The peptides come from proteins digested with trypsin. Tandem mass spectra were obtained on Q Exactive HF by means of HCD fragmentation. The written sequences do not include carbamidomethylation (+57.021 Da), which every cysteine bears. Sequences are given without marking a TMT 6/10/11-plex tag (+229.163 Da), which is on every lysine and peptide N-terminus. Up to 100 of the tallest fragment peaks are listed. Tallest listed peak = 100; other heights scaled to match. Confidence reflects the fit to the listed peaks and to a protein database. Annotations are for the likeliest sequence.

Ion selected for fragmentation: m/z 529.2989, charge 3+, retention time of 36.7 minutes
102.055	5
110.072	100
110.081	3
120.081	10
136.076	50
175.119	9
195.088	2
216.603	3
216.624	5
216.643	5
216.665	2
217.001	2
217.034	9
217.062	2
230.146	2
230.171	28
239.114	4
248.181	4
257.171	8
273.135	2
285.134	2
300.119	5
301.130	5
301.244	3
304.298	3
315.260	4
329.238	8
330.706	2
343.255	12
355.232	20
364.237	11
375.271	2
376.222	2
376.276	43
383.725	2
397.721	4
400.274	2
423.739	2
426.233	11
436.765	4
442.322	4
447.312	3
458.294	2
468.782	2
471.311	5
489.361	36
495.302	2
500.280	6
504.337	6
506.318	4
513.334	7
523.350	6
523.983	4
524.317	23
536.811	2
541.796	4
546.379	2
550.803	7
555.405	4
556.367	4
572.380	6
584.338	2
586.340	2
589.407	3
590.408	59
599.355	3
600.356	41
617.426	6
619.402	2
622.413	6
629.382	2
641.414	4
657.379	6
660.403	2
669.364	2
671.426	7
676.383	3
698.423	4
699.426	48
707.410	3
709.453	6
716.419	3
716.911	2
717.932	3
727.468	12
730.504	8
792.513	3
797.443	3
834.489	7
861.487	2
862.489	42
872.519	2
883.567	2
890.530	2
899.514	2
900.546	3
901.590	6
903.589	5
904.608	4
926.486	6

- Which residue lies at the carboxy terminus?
  Lysine (K)

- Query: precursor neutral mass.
  (m/z − 1.00728) × 3 = 1584.875 Da.

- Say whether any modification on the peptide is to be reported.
  No, none.

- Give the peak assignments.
  102.055 (immonium E), 110.072 (immonium H), 120.081 (immonium F), 136.076 (immonium Y), 230.171 (cleaved tag), 257.171 (y_2++), 315.260 (a_1), 330.706 (y_3++), 343.255 (b_1), 376.276 (y_1), 423.739 (y_5++), 506.318 (b_2), 513.334 (y_2), 660.403 (y_3), 797.443 (b_5), 926.486 (b_6)

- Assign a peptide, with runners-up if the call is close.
  1. LYYAGEFHK	very high, 99%

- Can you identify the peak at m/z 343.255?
  The ion at m/z 343.255 is b_1, corresponding to the first residue (L), charge 1+.

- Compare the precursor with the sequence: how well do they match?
  The theoretical m/z is 529.2975, which gives an error of +2.7 ppm.